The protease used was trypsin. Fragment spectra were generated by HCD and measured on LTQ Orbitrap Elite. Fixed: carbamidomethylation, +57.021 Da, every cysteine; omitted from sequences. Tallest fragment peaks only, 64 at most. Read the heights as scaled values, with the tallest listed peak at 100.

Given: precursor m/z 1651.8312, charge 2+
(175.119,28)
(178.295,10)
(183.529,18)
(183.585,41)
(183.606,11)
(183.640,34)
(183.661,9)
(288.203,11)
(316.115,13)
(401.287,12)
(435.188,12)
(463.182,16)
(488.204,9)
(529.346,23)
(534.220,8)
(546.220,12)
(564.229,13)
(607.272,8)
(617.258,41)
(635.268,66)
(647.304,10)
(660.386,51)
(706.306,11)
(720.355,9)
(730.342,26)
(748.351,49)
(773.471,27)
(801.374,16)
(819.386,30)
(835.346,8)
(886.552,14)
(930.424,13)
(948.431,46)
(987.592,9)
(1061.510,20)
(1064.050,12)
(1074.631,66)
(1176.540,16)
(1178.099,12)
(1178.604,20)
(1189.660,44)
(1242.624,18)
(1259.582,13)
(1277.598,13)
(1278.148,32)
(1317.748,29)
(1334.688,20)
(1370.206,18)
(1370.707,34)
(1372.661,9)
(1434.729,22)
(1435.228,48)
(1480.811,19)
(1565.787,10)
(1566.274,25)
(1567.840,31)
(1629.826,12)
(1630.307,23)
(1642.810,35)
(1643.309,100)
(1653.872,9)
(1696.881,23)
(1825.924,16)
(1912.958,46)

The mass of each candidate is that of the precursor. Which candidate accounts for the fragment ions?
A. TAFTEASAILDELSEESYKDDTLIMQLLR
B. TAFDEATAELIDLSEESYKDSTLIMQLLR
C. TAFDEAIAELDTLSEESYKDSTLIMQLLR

It's C: TAFDEAIAELDTLSEESYKDSTLIMQLLR.

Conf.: 90%
Assignments:
ion	m/z
y1	175.119
y2	288.203
y3	401.287
y4	529.346
y5	660.386
y6	773.471
y7	886.552
y8	987.592
y9	1074.631
y10	1189.660
y11	1317.748
y12	1480.811
y13	1567.840
y14	1696.881
y15	1825.924
y16	1912.958
y18++	1064.050
y20++	1178.099
y21++	1242.624
y22++	1278.148
y23++	1334.688
y24++	1370.206
y25++	1434.729
y27++	1565.787
b4	435.188
b5	564.229
b6	635.268
b7	748.351
b8	819.386
b9	948.431
b10	1061.510
b11	1176.540
b12	1277.598
b5-H2O	546.220
b6-H2O	617.258
b7-H2O	730.342
b8-H2O	801.374
b9-H2O	930.424
b12-H2O	1259.582
b13-H2O	1372.661
a6	607.272
a7	720.355
precursor-H2O++	1642.810
precursor-NH3++	1643.309
internal-DEA	316.115
internal-AFDE	463.182
y20++ iso1	1178.604
y24++ iso1	1370.707
y25++ iso1	1435.228